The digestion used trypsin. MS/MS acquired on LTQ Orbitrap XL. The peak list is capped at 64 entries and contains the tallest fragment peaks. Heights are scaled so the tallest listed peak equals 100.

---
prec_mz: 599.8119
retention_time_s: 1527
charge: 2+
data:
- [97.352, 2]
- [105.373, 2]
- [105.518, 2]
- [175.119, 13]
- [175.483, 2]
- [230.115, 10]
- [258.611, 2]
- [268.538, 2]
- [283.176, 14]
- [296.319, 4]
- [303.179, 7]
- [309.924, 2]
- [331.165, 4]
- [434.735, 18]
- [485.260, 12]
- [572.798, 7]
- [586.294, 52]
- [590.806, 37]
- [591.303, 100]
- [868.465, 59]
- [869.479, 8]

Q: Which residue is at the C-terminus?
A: Arginine [R].

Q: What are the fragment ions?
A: 175.119 y1 +R, 303.179 y2 +Q, 586.294 y5 +PGE, 868.465 y8 +PGK, 434.735 y8++, 485.260 y9++ +T, 230.115 b2 +QT, 331.165 b3 +T, 590.806 p-H2O++, 591.303 p-NH3++, 283.176 int PGK

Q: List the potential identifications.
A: QTTPGKPGEQR
How sure: 0.99

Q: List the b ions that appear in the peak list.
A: b2 and b3.

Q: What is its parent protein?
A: GTPase Obg (obg, Q88Q08), residues 140 to 150.